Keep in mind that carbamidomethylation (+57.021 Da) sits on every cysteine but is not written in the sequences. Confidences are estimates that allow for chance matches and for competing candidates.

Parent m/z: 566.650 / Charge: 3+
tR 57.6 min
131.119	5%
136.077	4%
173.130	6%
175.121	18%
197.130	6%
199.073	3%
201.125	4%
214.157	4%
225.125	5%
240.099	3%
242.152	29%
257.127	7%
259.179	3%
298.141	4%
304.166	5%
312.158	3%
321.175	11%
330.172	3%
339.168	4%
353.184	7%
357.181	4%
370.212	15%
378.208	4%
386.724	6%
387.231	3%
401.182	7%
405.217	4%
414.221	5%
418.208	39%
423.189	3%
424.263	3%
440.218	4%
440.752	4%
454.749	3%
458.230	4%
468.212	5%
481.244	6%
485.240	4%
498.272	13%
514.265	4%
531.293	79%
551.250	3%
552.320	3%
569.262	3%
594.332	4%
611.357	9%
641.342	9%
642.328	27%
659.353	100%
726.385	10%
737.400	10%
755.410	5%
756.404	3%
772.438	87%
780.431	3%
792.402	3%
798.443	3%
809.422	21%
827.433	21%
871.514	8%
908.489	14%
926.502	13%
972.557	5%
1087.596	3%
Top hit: AGLQQLDTVLQLNER
Est. probability: 99%
Formula: C72H124N22O25 | Calculated mass: 1696.9108 Da | Matched intensity: 85% | Taxon: Homo sapiens | Precursor neutral mass: 1696.928 Da | Order not shown by the fragments: A1-L3
Peak annotations: int. TV-CO = 173.130, y1 = 175.121, int. TV = 201.125, a3 = 214.157, b3 = 242.152, int. QQ = 257.127, y2 = 304.166, y5-H2O^2 = 321.175, b4-NH3 = 353.184, int. QLD = 357.181, b4 = 370.212, y6-NH3^2 = 378.208, y6^2 = 386.724, y3-NH3 = 401.182, y3 = 418.208, int. QLDT = 458.230, b5-NH3 = 481.244, int. QQLD = 485.240, b5 = 498.272, y4-NH3 = 514.265, y4 = 531.293, b6-NH3 = 594.332, b6 = 611.357, y5-H2O = 641.342, y5-NH3 = 642.328, y5 = 659.353, b7 = 726.385, y6-NH3 = 755.410, y6 = 772.438, b8-H2O = 809.422, b8 = 827.433, y7 = 871.514, b9-H2O = 908.489, b9 = 926.502, y8 = 972.557

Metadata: The specimen is from Homo sapiens. The proteins had been digested by trypsin. Spectra were acquired by HCD fragmentation.